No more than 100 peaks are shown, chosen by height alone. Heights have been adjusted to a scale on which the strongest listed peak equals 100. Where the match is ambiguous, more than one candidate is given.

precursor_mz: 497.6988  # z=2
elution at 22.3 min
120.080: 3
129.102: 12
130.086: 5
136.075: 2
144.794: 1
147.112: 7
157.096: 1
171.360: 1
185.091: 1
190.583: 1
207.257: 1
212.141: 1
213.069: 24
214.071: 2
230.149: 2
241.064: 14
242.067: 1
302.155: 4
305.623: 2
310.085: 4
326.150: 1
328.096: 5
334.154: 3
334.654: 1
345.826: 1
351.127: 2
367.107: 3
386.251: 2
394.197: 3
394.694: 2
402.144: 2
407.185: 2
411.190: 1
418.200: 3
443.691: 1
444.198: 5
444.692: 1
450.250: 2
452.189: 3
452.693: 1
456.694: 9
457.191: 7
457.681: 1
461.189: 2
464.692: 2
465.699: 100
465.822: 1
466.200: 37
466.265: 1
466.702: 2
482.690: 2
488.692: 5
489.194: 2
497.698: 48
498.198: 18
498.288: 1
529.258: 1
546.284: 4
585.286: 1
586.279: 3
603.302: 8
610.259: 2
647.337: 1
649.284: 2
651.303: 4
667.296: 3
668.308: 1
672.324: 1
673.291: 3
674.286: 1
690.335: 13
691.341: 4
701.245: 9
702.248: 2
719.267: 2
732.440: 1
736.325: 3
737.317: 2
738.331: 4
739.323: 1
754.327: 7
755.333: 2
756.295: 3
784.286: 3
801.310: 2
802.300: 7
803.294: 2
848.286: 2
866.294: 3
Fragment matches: 147.112 (y1+ +K) | 450.250 (y3+ +RM(ox)) | 667.296 (y5+ +GC(cam)) | 334.154 (y5++) | 754.327 (y6+ +S) | 241.064 (b2+ +C(pyrocam)P) | 328.096 (b3+ +S) | 701.245 (b6+ +GC(cam)R) | 351.127 (b6++) | 848.286 (b7+ +M(ox)) | 129.102 (y1-H2O+) | 130.086 (y1-NH3+) | 230.149 (y2-CH4SO+) | 386.251 (y3-CH4SO+) | 546.284 (y4-CH4SO+) | 603.302 (y5-CH4SO+) | 302.155 (y5-CH4SO++) | 690.335 (y6-CH4SO+) | 736.325 (y6-H2O+) | 737.317 (y6-NH3+) | 310.085 (b3-H2O+) | 367.107 (b4-H2O+) | 784.286 (b7-CH4SO+) | 213.069 (a2+) | 465.699 (precursor-CH4SO++) | 488.692 (precursor-H2O++) | 497.698 (precursor++) | 402.144 (PSGC(cam) internal) | 461.189 (SGC(cam)R internal) | 214.071 (a2+ isotope) | 242.067 (b2+ isotope) | 334.654 (y5++ isotope) | 466.200 (precursor-CH4SO++ isotope) | 466.702 (precursor-CH4SO++ 2nd isotope) | 489.194 (precursor-H2O++ isotope) | 498.198 (precursor++ isotope) | 691.341 (y6-CH4SO+ isotope) | 702.248 (b6+ isotope) | 755.333 (y6+ isotope)
Leading candidate: C(pyrocam)PSGC(cam)RM(ox)K (weak, 55%)
Measured neutral mass: 993.383 Da

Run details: The sample comes from Homo sapiens. The digesting enzyme was trypsin. Acquired on LTQ Orbitrap Elite with HCD.